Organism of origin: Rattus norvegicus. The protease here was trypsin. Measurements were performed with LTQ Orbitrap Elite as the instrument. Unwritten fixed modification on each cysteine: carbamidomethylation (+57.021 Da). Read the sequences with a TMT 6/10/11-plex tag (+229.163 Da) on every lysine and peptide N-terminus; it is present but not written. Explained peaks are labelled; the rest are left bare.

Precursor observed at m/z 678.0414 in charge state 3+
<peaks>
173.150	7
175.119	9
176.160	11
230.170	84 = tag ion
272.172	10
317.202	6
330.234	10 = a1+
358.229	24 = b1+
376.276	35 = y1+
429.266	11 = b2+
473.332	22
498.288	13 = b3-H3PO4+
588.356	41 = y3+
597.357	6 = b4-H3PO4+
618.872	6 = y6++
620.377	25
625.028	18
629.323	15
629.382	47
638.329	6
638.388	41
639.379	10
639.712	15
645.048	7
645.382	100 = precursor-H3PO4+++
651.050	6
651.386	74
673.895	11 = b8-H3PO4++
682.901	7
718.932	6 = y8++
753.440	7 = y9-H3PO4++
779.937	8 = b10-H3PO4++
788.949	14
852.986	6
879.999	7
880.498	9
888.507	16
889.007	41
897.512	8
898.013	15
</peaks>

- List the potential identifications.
  QAS(ph)VTYQKPDK
Probability correct: 98%

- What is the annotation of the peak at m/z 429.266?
  That's b2+ at m/z 429.266, in other words the first 2 residues (QA), charge 1+.

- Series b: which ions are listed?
  b1 and b2.

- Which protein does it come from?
  Syndecan-3 (Sdc3, P33671), residues 426 to 436.

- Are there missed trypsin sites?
  Missed sites: 0.